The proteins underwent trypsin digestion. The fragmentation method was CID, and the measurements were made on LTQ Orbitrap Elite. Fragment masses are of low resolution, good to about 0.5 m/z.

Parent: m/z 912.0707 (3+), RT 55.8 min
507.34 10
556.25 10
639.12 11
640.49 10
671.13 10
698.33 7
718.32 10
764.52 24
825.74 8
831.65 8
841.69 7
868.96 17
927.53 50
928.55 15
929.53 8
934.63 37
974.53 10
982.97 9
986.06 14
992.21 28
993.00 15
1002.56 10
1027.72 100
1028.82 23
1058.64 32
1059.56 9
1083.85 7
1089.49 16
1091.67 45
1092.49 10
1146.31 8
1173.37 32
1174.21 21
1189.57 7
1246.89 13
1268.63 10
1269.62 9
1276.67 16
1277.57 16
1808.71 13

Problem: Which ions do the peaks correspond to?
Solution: {"y4": 507.34, "y10 2+": 639.12, "y12 2+": 718.32, "y6": 764.52, "y21 3+": 831.65, "y14 2+": 841.69, "y7": 927.53, "y7 iso1": 928.55, "y16 2+": 934.63, "y17-H2O 2+": 982.97, "b17 2+": 986.06, "y17 2+": 992.21, "y18 2+": 1027.72, "y8": 1058.64, "y8 iso1": 1059.56, "y19 2+": 1091.67, "y20 2+": 1173.37, "y9": 1189.57, "y21 2+": 1246.89, "y10": 1276.67}

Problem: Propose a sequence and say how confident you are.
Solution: ELFYKADGESC[Carbamidomethyl]SASMMYQEGKFR
Match confidence: confident, 99%
Other possibilities: none